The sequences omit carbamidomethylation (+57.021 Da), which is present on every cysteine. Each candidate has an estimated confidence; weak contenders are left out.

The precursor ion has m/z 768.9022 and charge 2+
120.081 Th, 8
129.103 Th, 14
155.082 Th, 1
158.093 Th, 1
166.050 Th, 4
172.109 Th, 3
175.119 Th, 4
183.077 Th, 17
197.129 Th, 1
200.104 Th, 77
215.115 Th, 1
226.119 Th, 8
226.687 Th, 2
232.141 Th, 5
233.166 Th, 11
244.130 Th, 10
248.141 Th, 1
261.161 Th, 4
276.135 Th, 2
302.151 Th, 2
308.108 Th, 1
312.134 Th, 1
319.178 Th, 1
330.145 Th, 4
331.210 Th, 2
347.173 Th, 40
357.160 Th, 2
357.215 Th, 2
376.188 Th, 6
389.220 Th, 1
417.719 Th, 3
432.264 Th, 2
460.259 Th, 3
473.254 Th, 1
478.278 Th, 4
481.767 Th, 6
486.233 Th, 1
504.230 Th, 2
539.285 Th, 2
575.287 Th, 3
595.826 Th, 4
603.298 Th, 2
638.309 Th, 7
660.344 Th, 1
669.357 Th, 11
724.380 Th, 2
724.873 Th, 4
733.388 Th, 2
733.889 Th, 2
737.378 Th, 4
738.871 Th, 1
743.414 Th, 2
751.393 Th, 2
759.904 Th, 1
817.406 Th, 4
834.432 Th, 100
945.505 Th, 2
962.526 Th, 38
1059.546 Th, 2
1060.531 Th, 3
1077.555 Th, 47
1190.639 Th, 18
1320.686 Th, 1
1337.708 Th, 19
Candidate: AQFIDKPVCFVGR (99%)
Mods: only the fixed ones | Chemical formula: C70H109N19O18S | Precursor error: -1.3 ppm | Explained intensity: 92% | Peptide ends: one end was not made by the enzyme | Residues whose order the peaks leave open: none
Ion assignments:
* 834.432 = y7
* 200.104 = b2
* 1077.555 = y9
* 347.173 = b3
* 962.526 = y8
* 1337.708 = y11
* 1190.639 = y10
* 183.077 = b2-17
* 669.357 = y11^2
* 233.166 = int FI-28
* 244.130 = int DK
* 120.081 = Imm-F
* 638.309 = y5
* 376.188 = int FID
* 481.767 = y8^2
* 232.141 = y2
* 737.378 = y6
* 724.873 = y12-17^2
* 595.826 = y10^2
* 175.119 = y1
* 478.278 = y4
* 330.145 = b3-17
* 817.406 = y7-17
* 261.161 = int FI
* 1060.531 = y9-17
* 172.109 = a2
* 460.259 = b4
* 417.719 = y7^2
* 575.287 = b5
* 539.285 = y9^2
* 724.380 = y12-18^2
* 331.210 = y3
* 504.230 = int PVCF
* 603.298 = int PVCFV
* 357.160 = int PVC
* 733.889 = y12^2 iso1
* 945.505 = y8-17
* 432.264 = a4
* 276.135 = int QF
* 733.388 = y12^2
* 357.215 = int IDK
* 215.115 = y2-17
* 158.093 = y1-17
* 759.904 = precursor-18^2
* 248.141 = int QF-28
* 389.220 = int QFI
* 1320.686 = y11-17
* 473.254 = y8-17^2
* 319.178 = a3
* 308.108 = int CF
* 197.129 = int PV

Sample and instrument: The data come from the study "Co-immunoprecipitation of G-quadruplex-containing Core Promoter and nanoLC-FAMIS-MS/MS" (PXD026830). The analysed material came from Homo sapiens. Experimental condition: strain: HEK293T; material: nuclear extract; extract: pull-down with biotinylated G4-containing core promoter DNA; treatment: vehicle (DMSO). The protease here was trypsin. Instrument: Orbitrap Exploris 480 (fragmentation by HCD).